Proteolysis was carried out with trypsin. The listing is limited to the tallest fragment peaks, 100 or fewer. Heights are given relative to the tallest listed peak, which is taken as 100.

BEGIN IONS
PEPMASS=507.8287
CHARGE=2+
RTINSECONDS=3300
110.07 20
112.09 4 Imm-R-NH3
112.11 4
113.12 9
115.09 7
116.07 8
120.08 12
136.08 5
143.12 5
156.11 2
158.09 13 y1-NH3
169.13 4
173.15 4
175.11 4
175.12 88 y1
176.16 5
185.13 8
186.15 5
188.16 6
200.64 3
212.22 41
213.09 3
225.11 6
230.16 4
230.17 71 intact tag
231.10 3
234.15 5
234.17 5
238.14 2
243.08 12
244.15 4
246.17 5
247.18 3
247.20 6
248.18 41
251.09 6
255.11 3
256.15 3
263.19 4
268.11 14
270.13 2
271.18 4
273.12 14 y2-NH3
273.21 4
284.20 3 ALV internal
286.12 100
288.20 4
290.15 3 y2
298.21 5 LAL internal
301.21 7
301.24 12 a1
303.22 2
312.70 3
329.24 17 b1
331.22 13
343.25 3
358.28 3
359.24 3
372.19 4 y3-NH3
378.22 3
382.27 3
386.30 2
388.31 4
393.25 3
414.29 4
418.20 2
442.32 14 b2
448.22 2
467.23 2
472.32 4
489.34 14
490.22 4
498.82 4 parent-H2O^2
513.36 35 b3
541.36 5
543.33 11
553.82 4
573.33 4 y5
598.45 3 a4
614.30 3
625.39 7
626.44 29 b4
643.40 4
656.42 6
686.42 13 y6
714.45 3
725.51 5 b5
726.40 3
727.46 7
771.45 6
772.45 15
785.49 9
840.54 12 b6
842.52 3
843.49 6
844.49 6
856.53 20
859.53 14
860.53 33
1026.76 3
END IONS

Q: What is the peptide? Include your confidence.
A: {"(tmt)-VLALVDR": "firm"}

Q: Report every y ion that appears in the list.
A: y1, y2, y5 and y6.

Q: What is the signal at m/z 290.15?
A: The ion y2 accounts for m/z 290.15: the last 2 residues (DR), charge 1+.

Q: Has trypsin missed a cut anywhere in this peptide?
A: Missed sites: 0.

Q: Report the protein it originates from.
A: Orotate phosphoribosyltransferase (pyrE, Q31JZ7), residues 162 to 168 (other genes whose proteins hold it: 1).